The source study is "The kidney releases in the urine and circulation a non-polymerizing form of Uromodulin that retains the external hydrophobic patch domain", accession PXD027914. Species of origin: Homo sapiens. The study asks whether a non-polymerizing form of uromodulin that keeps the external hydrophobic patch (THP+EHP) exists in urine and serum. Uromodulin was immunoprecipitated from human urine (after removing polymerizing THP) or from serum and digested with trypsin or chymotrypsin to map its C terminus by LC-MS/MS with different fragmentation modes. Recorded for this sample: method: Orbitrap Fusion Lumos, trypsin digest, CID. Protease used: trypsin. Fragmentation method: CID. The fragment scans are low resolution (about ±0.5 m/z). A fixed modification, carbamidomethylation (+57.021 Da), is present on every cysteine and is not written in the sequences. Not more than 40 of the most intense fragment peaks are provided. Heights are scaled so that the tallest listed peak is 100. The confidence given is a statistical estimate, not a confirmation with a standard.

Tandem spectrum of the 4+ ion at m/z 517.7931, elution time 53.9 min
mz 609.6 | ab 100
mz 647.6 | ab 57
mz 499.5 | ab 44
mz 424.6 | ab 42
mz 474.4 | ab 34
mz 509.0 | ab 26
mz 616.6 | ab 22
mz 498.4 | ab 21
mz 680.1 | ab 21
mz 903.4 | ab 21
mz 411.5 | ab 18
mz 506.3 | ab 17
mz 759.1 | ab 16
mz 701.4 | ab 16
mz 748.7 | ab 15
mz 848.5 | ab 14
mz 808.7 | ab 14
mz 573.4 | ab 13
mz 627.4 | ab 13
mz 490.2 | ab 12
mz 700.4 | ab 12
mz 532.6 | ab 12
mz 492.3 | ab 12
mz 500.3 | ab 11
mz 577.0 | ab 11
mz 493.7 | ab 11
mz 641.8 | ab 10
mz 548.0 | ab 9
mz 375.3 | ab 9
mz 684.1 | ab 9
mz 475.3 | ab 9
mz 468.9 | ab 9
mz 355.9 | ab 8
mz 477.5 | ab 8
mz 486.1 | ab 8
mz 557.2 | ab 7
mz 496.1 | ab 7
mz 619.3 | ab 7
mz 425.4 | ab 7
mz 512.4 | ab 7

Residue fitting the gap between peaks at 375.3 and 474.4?
They sit 99.1 apart, and that matches valine (V) (residue mass 99.1).

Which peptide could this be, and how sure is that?
KNPLVWVHASPEHVVVTR, probability 99%

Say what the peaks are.
375.3 y3
474.4 y4
573.4 y5
355.9 y6(2+)
468.9 y8(2+)
512.4 y9(2+)
548.0 y10(2+)
616.6 y11(2+)
759.1 y13(2+)
808.7 y14(2+)
609.6 y16(3+)
647.6 y17(3+)
680.1 b12(2+)
748.7 b13(2+)
499.5 b13(3+)
532.6 b14(3+)
475.3 y4 M+1

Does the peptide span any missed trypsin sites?
1 skipped, after K1.

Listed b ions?
b12, b13 and b14.